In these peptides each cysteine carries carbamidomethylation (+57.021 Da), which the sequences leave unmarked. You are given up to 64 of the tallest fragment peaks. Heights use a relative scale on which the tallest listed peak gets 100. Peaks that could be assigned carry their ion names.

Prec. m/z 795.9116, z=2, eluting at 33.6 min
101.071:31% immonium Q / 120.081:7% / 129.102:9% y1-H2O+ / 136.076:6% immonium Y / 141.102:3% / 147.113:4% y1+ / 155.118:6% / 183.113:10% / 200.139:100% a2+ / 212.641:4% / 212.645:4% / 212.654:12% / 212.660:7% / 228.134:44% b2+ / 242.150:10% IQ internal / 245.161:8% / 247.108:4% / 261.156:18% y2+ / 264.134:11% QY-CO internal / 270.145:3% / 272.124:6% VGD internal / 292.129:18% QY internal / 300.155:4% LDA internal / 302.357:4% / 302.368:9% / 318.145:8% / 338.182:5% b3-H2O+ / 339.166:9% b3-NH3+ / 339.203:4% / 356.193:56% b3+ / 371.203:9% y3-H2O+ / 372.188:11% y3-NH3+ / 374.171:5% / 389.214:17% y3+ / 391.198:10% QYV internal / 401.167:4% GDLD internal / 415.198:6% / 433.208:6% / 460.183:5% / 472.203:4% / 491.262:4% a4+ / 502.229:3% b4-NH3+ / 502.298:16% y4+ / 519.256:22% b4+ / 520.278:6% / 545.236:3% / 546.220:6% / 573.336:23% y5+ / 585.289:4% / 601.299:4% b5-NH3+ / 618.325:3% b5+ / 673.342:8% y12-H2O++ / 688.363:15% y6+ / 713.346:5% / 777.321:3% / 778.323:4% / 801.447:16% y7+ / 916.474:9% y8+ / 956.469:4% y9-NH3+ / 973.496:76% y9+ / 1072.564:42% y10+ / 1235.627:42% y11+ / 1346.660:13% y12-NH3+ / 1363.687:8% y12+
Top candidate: NIQYVGDLDALQNK
Estimated probability: 99%
Theoretical neutral mass: 1589.8049 Da
Mass error: +2.3 ppm
Explained intensity: 82%
Cleavages seen: 12 of 13
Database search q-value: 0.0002
Neutral mass: 1589.809 Da
Order taken from the database: N1-I2

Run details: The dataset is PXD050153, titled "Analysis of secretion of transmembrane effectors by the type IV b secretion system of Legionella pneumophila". Material from Legionella pneumophila was analysed. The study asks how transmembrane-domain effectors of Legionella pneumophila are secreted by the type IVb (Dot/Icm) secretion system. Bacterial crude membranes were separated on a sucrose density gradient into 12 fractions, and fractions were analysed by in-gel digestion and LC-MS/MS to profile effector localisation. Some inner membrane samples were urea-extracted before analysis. Enzymatic digestion was performed using trypsin. Mass spectrometer Q Exactive, fragmentation HCD.